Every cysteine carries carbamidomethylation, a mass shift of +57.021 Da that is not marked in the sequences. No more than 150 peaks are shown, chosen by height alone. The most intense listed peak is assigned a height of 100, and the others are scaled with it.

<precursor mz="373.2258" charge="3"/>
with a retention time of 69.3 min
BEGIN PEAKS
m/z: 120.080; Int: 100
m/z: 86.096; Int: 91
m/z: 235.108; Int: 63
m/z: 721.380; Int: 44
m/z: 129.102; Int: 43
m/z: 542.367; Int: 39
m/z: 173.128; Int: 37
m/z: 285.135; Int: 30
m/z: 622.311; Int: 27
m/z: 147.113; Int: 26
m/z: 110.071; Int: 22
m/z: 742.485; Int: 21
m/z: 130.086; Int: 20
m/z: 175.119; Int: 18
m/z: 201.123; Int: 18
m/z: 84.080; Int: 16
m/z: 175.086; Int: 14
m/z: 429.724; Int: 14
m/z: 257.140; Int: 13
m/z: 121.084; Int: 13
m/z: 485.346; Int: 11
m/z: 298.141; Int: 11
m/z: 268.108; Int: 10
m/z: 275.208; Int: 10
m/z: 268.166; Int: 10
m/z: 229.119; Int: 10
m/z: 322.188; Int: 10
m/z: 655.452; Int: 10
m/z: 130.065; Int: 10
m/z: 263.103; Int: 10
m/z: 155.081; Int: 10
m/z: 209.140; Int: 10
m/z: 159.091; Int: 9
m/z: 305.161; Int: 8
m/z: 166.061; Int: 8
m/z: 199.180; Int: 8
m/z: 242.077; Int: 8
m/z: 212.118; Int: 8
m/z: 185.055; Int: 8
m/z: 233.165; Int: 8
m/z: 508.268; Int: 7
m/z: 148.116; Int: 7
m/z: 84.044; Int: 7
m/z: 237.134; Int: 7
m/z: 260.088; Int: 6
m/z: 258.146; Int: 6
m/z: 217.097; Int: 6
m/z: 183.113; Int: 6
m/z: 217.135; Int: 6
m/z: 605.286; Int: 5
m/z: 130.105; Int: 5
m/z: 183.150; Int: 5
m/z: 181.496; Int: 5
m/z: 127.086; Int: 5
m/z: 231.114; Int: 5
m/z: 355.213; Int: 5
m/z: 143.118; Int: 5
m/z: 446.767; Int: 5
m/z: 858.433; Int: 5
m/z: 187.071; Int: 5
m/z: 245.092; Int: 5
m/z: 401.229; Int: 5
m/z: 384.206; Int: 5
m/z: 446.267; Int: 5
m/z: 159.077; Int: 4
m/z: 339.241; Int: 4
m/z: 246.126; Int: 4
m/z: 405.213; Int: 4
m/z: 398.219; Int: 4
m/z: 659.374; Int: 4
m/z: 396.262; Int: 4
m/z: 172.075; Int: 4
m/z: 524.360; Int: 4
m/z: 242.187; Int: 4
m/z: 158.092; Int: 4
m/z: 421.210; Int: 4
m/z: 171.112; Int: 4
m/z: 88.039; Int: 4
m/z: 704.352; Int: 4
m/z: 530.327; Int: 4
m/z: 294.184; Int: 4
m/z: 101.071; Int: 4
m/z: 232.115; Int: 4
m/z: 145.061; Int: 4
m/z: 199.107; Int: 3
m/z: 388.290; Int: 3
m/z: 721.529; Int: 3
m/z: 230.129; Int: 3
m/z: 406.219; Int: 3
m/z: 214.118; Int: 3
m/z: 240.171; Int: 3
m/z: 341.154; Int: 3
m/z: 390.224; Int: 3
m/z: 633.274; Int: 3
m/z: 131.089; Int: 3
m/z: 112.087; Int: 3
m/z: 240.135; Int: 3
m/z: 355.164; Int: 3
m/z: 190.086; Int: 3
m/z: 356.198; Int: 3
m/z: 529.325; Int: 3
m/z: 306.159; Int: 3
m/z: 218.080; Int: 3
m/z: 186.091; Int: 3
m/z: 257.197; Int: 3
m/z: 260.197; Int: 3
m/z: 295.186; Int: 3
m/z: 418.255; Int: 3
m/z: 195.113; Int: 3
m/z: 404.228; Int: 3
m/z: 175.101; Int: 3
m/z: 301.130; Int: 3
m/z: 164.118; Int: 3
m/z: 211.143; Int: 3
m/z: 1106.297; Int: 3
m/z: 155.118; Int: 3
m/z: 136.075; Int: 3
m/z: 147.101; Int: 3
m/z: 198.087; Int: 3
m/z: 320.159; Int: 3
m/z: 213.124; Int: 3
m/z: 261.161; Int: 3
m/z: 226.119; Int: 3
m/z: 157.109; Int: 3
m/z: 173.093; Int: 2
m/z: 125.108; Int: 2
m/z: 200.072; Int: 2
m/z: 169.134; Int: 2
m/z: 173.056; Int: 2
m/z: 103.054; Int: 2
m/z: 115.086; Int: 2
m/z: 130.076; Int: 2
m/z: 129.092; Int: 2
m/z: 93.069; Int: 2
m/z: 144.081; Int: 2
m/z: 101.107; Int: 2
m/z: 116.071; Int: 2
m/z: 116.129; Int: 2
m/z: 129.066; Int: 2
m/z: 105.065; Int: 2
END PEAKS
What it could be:
  DFLSIGPLKK (firm, 99%)
Formula: C53H88N12O14 | Error: +1.1 ppm | Matched intensity: 43% | Bond coverage: 8 of 9 | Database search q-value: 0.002 | Protein: CCR4-Not complex component, Not1 protein (TGME49_291140, S8F3L0) | Order not shown by the fragments: D1-F2
Fragment annotation:
imm K-17 84.080
imm L/I 86.096
a1 88.039
imm K 101.107
imm F 120.080
imm F isotope 121.084
y1-18 129.102
y1-17 130.086
y1-17 isotope 131.089
y1 147.113
y1 isotope 148.116
a2 235.108
internal-SIG-18 240.135
b2-18 245.092
y2-18 257.197
internal-SIG 258.146
b2 263.103
internal-IGP 268.166
y2 275.208
internal-PLK 339.241
y3 388.290
internal-GPLK 396.262
y4 485.346
y5 542.367
y6 655.452
y7 742.485

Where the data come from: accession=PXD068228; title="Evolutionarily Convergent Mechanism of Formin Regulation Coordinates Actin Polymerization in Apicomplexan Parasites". Biological source: Toxoplasma gondii ME49. Recorded for this sample: strain: ME49; extract: in-gel tryptic digest. Digestion enzyme: trypsin. The peptides were measured on Orbitrap Eclipse.